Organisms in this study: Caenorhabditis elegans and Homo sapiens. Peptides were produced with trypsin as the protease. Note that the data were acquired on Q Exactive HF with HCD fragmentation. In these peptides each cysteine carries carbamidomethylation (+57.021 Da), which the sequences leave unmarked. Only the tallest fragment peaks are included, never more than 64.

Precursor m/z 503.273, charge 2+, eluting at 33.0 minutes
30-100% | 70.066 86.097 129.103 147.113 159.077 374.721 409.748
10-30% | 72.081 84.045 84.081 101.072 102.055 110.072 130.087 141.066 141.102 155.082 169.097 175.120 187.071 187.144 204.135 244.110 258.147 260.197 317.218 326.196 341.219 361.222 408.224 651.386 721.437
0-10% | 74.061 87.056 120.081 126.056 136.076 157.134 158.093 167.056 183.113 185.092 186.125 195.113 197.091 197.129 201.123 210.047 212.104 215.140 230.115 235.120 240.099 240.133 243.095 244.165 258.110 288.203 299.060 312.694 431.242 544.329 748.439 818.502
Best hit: ADAPPAAAPPK (very strong)
Elemental formula: C45H72N12O14 | Backbone bonds with an ion: 6 of 10 | From protein: Zygote defective protein 9 (zyg-9, G5EEM5) | Position in protein: 542-552 | Species: Caenorhabditis elegans | Residues the ladder does not order: A1-D2, P5-A8
Ions assigned: 147.113 = y(1); 244.165 = y(2); 341.219 = y(3); 651.386 = y(7); 326.196 = y(7) 2+; 748.439 = y(8); 374.721 = y(8) 2+; 187.071 = b(2); 258.110 = b(3); 129.103 = y(1)-H2O; 130.087 = y(1)-NH3; 240.099 = b(3)-H2O; 159.077 = a(2); 230.115 = a(3); 240.133 = internal PAA; 408.224 = internal PPAAA; 70.066 = immonium P; 84.081 = immonium K-NH3